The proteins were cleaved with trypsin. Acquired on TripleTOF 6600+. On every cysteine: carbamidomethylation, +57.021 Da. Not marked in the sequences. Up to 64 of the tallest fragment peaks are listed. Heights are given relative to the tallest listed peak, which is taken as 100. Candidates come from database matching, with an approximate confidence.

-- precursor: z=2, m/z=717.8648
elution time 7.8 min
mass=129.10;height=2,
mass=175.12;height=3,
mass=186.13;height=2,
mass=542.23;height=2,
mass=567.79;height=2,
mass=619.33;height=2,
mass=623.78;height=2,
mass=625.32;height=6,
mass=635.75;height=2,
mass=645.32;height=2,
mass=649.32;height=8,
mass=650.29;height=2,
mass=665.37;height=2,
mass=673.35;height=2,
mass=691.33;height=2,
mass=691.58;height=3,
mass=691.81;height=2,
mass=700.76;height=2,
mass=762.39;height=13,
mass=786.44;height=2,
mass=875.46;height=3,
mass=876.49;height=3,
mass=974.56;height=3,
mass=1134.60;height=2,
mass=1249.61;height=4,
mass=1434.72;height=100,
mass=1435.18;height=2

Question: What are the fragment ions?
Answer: {"y1 +R": 175.12, "y5": 649.32, "y6 +L": 762.39, "y8 +VI": 974.56, "y9 +C": 1134.60, "y9^2+": 567.79, "y10 +D": 1249.61, "y10^2+": 625.32, "b2 +GK": 186.13, "b6": 673.35, "b7 +L": 786.44, "b5-H2O": 542.23}

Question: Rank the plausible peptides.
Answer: GKDCVILGCEKR
Conf.: almost certain

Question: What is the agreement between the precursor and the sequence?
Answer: Theoretical m/z = 717.8632, thus error = +2.2 ppm.

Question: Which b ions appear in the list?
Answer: b2, b6 and b7.

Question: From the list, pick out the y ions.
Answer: y1, y5, y6, y8, y9 and y10.